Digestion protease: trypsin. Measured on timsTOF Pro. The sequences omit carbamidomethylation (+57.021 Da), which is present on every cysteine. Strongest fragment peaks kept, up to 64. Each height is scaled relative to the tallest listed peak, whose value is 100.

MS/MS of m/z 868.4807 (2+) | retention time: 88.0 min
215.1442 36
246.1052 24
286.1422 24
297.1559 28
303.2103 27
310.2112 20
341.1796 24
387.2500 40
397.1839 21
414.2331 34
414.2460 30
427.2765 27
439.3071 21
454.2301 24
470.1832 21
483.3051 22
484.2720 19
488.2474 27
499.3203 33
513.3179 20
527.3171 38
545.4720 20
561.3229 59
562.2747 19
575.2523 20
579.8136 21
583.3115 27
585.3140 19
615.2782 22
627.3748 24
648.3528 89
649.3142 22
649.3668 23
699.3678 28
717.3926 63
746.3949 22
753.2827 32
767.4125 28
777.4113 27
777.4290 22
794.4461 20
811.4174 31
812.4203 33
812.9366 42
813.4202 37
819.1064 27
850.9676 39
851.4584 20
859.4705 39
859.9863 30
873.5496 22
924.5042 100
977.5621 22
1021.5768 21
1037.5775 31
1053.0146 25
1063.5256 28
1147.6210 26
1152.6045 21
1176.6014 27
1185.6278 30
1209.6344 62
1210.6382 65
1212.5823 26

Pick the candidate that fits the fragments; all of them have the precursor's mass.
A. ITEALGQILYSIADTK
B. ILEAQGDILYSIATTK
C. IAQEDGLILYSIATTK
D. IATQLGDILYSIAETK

Which one? D, IATQLGDILYSIAETK. Matched b and y ion counts: 1 for A, 0 for B, 0 for C and 10 for D.

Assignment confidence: near certain, 99%
Annotation: 414.2331 b4; 499.3203 a5; 527.3171 b5; 561.3229 y5; 648.3528 y6; 699.3678 b7; 767.4125 y14-H2O++; 794.4461 b8-H2O; 811.4174 y7; 859.4705 p-H2O++; 924.5042 y8; 1037.5775 y9; 1152.6045 y10; 1209.6344 y11; 1210.6382 y11 isotope